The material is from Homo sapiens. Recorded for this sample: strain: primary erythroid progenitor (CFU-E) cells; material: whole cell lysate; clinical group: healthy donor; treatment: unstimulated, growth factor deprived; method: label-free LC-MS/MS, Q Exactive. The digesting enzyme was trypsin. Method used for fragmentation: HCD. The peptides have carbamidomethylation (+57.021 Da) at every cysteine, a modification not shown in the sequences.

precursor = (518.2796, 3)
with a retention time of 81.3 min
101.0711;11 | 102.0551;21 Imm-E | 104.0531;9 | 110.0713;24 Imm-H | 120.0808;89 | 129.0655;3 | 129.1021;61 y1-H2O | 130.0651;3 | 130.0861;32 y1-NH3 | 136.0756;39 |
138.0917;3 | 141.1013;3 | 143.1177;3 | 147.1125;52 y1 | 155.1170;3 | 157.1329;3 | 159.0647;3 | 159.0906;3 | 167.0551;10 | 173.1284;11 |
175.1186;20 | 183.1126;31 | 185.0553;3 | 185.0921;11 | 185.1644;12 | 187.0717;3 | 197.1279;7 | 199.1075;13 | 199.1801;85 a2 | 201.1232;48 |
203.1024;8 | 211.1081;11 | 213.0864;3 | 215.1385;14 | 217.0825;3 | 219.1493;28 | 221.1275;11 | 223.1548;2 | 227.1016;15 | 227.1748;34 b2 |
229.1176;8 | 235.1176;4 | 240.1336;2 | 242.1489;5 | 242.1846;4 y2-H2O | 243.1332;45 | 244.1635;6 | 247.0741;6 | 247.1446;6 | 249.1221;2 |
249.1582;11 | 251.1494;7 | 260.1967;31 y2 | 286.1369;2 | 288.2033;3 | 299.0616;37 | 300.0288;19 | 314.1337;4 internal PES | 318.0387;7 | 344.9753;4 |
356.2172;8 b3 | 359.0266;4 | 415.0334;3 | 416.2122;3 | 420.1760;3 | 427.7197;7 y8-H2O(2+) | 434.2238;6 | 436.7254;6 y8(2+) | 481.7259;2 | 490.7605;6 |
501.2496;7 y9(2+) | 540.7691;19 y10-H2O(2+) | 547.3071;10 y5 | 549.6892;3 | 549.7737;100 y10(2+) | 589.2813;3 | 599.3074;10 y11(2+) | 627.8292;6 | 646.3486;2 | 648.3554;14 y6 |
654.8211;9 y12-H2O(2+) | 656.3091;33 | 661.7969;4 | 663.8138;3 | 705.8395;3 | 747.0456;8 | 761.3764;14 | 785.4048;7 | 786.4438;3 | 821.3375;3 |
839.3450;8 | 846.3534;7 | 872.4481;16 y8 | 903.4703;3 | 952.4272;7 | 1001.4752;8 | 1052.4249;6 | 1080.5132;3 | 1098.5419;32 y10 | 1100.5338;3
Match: ILEVPESHTASELK
Match confidence: 0.99
PTMs: none; Monoisotopic mass: 1551.8144 Da; Mass error: +1.6 ppm; Bond coverage: 9 of 13; From protein: Meiosis regulator and mRNA stability factor 1 (MARF1, Q9Y4F3); Protein positions: 1585-1598; Species: Homo sapiens; Order not fixed by the main ion series: S7-H8, A10-E12